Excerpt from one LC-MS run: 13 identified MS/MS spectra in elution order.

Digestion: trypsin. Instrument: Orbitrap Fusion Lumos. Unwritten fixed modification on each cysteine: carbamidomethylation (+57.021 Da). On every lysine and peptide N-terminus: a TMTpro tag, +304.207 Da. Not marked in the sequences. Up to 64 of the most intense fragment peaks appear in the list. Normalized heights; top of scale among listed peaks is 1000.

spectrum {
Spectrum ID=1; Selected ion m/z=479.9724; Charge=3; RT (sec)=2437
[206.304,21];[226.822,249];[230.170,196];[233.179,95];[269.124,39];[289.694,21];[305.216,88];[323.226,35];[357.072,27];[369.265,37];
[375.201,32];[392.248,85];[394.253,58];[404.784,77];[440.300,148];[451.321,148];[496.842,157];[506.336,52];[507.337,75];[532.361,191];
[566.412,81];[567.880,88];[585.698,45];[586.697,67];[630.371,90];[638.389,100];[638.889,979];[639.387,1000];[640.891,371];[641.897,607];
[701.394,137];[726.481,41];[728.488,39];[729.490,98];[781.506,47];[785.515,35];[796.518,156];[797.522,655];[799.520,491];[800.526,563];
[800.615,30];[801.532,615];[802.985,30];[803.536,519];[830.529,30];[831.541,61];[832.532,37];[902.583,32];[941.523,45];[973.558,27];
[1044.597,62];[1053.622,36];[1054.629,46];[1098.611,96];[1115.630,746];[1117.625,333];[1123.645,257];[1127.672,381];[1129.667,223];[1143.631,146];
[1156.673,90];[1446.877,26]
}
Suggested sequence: KAALAAER [high]
Calculated mass: 1436.8960 Da | Share of listed intensity explained: 8% | Order not shown by the fragments: E7-R8
What each peak is:
ion	m/z
cleaved tag	305.216
b1^2+	369.265
y3	375.201
b2^2+	404.784
b3^2+	440.300
b4^2+	496.842
b5^2+	532.361
b6^2+	567.880
y7	701.394

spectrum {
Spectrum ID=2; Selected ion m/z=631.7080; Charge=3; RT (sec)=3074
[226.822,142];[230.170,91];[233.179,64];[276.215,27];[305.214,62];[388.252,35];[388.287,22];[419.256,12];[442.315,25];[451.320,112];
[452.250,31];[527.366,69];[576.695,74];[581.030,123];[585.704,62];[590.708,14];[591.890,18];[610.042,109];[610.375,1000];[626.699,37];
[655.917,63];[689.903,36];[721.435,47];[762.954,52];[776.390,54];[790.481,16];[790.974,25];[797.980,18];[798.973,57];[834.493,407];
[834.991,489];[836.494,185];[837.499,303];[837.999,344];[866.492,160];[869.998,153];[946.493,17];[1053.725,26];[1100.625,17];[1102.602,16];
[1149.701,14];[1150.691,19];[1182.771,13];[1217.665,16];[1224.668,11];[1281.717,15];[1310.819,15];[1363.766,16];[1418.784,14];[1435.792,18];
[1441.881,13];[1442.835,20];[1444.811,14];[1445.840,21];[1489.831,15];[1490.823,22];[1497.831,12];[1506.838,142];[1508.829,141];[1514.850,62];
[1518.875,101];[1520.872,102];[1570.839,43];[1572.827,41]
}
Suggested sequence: M[Oxidation]MGAEGLKK [high]
Calculated mass: 1892.1045 Da | Share of listed intensity explained: 28% | Order not shown by the fragments: G3-A4, G6-L7
What each peak is:
ion	m/z
cleaved tag	305.214
y2^2+	442.315
y1	451.320
b1	452.250
y4^2+	527.366
y5^2+	591.890
prec-CH4SO^3+	610.375
y7^2+	655.917
y8^2+	721.435
b5-CH4SO	776.390
b7-CH4SO	946.493
y4	1053.725
y5	1182.771
y7	1310.819
y8	1441.881

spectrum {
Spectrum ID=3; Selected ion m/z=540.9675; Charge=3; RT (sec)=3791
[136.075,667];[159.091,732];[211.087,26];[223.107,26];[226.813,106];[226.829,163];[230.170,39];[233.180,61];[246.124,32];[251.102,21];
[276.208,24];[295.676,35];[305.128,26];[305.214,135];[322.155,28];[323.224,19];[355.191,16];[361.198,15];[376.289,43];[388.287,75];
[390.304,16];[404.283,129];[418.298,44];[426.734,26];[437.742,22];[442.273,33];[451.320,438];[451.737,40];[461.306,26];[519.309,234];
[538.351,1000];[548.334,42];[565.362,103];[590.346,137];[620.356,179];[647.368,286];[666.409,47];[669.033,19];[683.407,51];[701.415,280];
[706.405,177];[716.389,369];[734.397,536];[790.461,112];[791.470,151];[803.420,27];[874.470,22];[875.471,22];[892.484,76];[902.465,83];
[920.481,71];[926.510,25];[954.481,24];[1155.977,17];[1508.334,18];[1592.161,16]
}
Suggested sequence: VDAGSWYSK [very high]
Calculated mass: 1619.8805 Da | Share of listed intensity explained: 76% | Order not shown by the fragments: none
What each peak is:
ion	m/z
imm. Y	136.075
imm. W	159.091
int. YS-CO	223.107
int. YS	251.102
cleaved tag	305.214
a1	376.289
b1	404.283
y1	451.320
b2	519.309
y2	538.351
b3	590.346
b4	647.368
y3-H2O	683.407
y3	701.415
a5	706.405
b5-H2O	716.389
b5	734.397
a6	892.484
b6-H2O	902.465
b6	920.481

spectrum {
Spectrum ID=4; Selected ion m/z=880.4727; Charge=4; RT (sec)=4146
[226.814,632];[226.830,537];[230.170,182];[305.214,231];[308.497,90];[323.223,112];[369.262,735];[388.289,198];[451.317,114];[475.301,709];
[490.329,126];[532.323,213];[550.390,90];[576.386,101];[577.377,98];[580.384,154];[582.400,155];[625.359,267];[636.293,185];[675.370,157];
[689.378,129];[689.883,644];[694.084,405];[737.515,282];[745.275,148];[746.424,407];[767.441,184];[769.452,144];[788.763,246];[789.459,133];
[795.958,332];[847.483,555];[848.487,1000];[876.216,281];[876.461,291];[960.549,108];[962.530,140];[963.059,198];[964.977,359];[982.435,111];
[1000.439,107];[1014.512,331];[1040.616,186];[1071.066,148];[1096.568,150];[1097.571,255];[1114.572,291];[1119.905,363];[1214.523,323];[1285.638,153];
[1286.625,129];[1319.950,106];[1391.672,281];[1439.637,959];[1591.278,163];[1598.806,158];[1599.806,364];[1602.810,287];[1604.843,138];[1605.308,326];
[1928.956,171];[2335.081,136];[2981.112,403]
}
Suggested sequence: KPDNWEIVGKPQSQEAYGCMLR [high]
Calculated mass: 3517.8632 Da | Share of listed intensity explained: 47% | Order not shown by the fragments: P2-D3, G9-K10, P11-Q12, S13-Y17, G18-R22
What each peak is:
ion	m/z
cleaved tag	305.214
b1^2+	369.262
b3^2+	475.301
int. GK	490.329
b4^2+	532.323
b5^2+	625.359
y5	636.293
b6^2+	689.883
b10^3+	694.084
b1	737.515
b7^2+	746.424
b8^2+	795.958
prec-NH3^4+	876.216
prec-NH3^4+ iso1	876.461
y14^2+	964.977
y15^2+	1014.512
b10^2+	1040.616
y16^2+	1071.066
y10	1214.523
y19^2+	1285.638
y21^2+	1391.672
y12	1439.637
y14	1928.956

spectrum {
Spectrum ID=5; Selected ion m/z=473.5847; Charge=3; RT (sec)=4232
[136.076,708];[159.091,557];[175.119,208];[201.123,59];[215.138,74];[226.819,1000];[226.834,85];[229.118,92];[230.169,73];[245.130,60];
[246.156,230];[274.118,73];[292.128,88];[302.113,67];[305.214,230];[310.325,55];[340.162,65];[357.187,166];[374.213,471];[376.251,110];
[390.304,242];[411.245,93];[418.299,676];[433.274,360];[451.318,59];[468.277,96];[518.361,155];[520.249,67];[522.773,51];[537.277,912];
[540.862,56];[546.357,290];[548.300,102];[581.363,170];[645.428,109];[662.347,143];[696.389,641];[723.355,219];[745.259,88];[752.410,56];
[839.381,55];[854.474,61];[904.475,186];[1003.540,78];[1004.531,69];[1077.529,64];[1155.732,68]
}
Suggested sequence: IYDWYQAR [very high]
Calculated mass: 1417.7315 Da | Share of listed intensity explained: 59% | Order not shown by the fragments: none
What each peak is:
ion	m/z
imm. Y	136.076
imm. W	159.091
y1	175.119
y2	246.156
int. DW-CO	274.118
int. YQ	292.128
int. DW	302.113
cleaved tag	305.214
y3-NH3	357.187
y3	374.213
a1	390.304
b1	418.299
y4-NH3	520.249
y4	537.277
b2	581.363
b3	696.389
y5	723.355
Probable co-eluting peptide: AGLVELVEINHVHR (4+, m/z 473.28): y3 411.245, b2 433.274, b3 546.357, b4 645.428, y5 662.347, y7 904.475, y8 1003.540

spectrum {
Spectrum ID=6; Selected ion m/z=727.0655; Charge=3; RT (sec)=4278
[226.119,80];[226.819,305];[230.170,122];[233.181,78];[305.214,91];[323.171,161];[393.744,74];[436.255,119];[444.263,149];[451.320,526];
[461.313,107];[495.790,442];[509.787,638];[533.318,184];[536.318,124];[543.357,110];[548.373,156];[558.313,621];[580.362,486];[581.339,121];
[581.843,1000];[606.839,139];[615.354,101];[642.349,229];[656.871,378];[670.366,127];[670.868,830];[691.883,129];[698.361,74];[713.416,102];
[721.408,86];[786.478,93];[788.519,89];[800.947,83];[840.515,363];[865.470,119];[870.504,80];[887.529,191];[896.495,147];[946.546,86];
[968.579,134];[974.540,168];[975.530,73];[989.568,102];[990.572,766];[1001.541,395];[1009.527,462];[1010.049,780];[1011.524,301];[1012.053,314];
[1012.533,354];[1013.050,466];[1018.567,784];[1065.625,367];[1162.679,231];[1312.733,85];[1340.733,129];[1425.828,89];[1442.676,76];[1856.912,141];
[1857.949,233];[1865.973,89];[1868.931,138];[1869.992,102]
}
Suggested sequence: KMNADDVVFTFQR [high]
Calculated mass: 2178.1753 Da | Share of listed intensity explained: 10% | Order not shown by the fragments: M2-D5, F9-T10, F11-R13
What each peak is:
ion	m/z
cleaved tag	305.214
b6^2+	642.349
b7^2+	691.883
y5	698.361
b10^2+	865.470
y7	896.495
y8	1011.524
y8 iso1	1012.533
y12	1442.676
Probable co-eluting peptide: RVPETMPPQLFEK (3+, m/z 727.42): y1 451.320, y2 580.362, b4 786.478, y4 840.515, b5 887.529, y5 968.579, b6 1018.567, y6 1065.625, y7 1162.679, b9 1340.733

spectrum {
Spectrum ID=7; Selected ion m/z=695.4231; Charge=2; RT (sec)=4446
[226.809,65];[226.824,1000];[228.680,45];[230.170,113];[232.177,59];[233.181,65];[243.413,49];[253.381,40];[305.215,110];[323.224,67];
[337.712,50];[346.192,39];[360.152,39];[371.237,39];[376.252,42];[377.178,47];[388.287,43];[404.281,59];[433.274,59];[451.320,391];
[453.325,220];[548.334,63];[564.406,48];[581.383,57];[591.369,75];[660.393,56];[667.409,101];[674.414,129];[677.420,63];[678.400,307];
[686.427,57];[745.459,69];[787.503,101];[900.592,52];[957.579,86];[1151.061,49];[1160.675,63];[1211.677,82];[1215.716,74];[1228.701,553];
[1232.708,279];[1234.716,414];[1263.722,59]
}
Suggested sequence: QLQILLSDR [high]
Calculated mass: 1388.8312 Da | Share of listed intensity explained: 14% | Order not shown by the fragments: L2-Q3, S7-D8
What each peak is:
ion	m/z
cleaved tag	305.215
y3-NH3	360.152
y3	377.178
b1	433.274
b3	674.414
prec-H2O^2+	686.427
b4	787.503
b5	900.592
y8	957.579
b8	1215.716

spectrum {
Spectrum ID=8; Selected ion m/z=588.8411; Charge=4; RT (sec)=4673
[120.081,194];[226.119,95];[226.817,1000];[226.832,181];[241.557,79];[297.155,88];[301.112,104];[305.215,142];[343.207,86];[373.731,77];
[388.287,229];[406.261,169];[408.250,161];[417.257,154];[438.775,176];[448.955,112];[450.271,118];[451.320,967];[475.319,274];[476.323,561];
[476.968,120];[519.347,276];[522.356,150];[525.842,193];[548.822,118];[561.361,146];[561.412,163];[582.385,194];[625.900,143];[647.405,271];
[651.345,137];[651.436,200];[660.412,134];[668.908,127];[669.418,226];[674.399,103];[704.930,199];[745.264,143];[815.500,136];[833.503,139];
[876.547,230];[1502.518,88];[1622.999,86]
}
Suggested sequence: TIQVSMVQGDIPQSLK [high]
Calculated mass: 2351.3380 Da | Share of listed intensity explained: 32% | Order not shown by the fragments: V4-S5, M6-I11, P12-Q13, S14-L15
What each peak is:
ion	m/z
int. QGD	301.112
cleaved tag	305.215
b1	406.261
y5^2+	438.775
y1	451.320
b2	519.347
b3	647.405
y3	651.436
b5-H2O	815.500
b5	833.503
y5	876.547

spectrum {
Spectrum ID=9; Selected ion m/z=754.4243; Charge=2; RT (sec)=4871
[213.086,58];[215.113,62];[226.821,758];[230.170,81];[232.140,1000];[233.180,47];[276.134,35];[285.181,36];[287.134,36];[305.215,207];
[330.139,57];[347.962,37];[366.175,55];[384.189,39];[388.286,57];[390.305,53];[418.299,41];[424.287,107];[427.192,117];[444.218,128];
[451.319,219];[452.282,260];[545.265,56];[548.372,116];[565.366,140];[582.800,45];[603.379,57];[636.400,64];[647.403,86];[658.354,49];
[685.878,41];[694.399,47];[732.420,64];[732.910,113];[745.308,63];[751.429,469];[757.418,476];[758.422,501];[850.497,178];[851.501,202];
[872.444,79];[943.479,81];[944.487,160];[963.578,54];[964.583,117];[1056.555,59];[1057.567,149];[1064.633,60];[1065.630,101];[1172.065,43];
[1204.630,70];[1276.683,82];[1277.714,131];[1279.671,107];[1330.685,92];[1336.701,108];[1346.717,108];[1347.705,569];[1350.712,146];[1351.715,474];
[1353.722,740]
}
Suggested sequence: FLADVITPDGR [very high]
Calculated mass: 1506.8367 Da | Share of listed intensity explained: 38% | Order not shown by the fragments: P8-D9, G10-R11
What each peak is:
ion	m/z
y2-NH3	215.113
y2	232.140
cleaved tag	305.215
y3-NH3	330.139
a1	424.287
y4-NH3	427.192
y4	444.218
b1	452.282
y5	545.265
b2	565.366
b3	636.400
y6	658.354
b4	751.429
y7	757.418
b5	850.497
y8	872.444
y9	943.479
b6	963.578
y10	1056.555
b7	1064.633

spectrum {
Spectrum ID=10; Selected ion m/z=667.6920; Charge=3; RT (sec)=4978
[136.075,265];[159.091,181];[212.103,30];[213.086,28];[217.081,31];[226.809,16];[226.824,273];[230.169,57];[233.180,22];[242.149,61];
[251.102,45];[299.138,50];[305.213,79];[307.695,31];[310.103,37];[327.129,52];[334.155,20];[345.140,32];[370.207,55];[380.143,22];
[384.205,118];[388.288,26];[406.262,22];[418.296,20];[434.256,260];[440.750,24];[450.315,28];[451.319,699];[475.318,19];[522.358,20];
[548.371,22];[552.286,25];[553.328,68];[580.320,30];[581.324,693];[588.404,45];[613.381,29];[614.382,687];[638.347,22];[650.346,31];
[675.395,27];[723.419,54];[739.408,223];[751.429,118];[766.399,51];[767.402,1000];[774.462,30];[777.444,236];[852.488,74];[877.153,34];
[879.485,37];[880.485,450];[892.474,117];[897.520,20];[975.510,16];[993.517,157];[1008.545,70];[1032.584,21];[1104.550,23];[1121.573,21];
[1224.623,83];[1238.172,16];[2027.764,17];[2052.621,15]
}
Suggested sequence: EFWLQTDYYK [very high]
Calculated mass: 2000.0541 Da | Share of listed intensity explained: 79% | Order not shown by the fragments: none
What each peak is:
ion	m/z
imm. Y	136.075
imm. W	159.091
int. TD	217.081
int. LQ	242.149
cleaved tag	305.213
y2^2+	307.695
int. QTD-H2O	327.129
int. FW	334.155
int. QTD	345.140
int. TDY	380.143
a1	406.262
b1	434.256
y1	451.319
y6-H2O^2+	552.286
a2	553.328
b2	581.324
y2	614.382
a3	739.408
b3	767.402
y3	777.444
a4	852.488
b4	880.485
y4	892.474
y5-H2O	975.510
y5	993.517
b5	1008.545
y6-NH3	1104.550
y6	1121.573
b7	1224.623

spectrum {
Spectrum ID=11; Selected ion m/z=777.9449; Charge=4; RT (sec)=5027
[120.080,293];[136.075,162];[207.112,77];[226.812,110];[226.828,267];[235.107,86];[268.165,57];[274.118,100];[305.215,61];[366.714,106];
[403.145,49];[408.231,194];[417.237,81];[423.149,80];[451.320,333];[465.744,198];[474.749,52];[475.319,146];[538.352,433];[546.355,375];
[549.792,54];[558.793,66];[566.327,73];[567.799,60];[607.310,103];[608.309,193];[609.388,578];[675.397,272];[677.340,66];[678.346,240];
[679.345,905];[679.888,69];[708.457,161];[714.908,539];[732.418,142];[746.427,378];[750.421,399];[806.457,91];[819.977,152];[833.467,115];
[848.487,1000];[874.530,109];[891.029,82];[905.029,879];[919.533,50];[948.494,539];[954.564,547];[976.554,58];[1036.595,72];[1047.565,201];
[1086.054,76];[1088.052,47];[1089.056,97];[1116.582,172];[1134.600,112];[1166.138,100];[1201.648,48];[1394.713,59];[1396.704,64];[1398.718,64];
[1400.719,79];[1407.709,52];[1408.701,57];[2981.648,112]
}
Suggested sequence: GALALVERNEAPLGIVYGSDAVASK [high]
Calculated mass: 3107.7476 Da | Share of listed intensity explained: 43% | Order not shown by the fragments: G1-L3, A4-A11, P12-L13, Y17-A21
What each peak is:
ion	m/z
imm. Y	136.075
int. PLG	268.165
cleaved tag	305.215
int. YGSD	423.149
y1	451.320
y2	538.352
b3	546.355
y3	609.388
y4	708.457
b11^2+	714.908
b13^2+	819.977
b14^2+	848.487
b15^2+	905.029
b16^2+	954.564

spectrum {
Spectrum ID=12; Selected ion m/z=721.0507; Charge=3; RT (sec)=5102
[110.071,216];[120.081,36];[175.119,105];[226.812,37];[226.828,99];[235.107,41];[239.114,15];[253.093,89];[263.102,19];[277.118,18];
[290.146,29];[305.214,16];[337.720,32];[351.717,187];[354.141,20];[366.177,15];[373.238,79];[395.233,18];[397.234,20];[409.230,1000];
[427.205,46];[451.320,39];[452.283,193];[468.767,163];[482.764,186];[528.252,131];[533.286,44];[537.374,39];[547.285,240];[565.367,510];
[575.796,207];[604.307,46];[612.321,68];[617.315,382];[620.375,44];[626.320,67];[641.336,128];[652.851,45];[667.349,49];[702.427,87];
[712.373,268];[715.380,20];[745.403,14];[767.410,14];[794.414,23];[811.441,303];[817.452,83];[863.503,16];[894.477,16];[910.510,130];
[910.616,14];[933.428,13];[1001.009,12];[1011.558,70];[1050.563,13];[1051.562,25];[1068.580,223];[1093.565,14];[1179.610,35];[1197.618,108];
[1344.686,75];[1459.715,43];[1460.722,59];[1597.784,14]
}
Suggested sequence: FLHDFEGTVVAITHDR [very high]
Calculated mass: 2160.1288 Da | Share of listed intensity explained: 86% | Order not shown by the fragments: none
What each peak is:
ion	m/z
imm. H	110.071
imm. F	120.081
y1	175.119
int. DF-CO	235.107
int. TH	239.114
int. HD	253.093
int. DF	263.102
int. FE	277.118
y2	290.146
cleaved tag	305.214
b3^2+	351.717
int. THD	354.141
int. LHD	366.177
b4^2+	409.230
y3	427.205
b1	452.283
b5^2+	482.764
y4	528.252
a2	537.374
b6^2+	547.285
b2	565.367
b7^2+	575.796
b8-H2O^2+	617.315
b8^2+	626.320
y5	641.336
b3	702.427
y6	712.373
prec-NH3^3+	715.380
y7-NH3	794.414
y7	811.441
b4	817.452
y8	910.510
y9	1011.558
y10-H2O	1050.563
y10-NH3	1051.562
y10	1068.580
b6	1093.565
y11-H2O	1179.610
y11	1197.618
y12	1344.686
y13	1459.715
y13 iso1	1460.722

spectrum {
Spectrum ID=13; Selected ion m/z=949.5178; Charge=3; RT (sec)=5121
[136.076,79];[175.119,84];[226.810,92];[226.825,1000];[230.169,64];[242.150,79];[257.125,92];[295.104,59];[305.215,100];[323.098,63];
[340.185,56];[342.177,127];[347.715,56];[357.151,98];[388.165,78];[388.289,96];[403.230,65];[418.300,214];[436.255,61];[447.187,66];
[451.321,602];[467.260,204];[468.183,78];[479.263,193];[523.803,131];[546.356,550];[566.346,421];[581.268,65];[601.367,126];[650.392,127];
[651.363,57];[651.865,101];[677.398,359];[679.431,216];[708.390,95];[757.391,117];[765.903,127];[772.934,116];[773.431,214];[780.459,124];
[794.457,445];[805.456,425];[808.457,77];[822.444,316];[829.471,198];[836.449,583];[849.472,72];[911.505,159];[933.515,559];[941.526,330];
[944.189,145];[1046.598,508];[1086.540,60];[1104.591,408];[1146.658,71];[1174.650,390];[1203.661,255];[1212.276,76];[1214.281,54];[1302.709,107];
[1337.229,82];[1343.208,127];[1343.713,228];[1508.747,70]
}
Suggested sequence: LQMQQLQQNNIVYFDLDK [very high]
Calculated mass: 2845.5293 Da | Share of listed intensity explained: 53% | Order not shown by the fragments: N9-I11
What each peak is:
ion	m/z
imm. Y	136.076
int. QL	242.150
int. QQ	257.125
cleaved tag	305.215
int. NNI	342.177
int. QNN	357.151
int. QMQ	388.165
b1	418.300
y1	451.321
b2	546.356
y2	566.346
b3	677.398
y3	679.431
y4	794.457
b4	805.456
b5	933.515
y5	941.526
b6	1046.598
y6	1104.591
a7	1146.658
b7	1174.650
y7	1203.661
b8	1302.709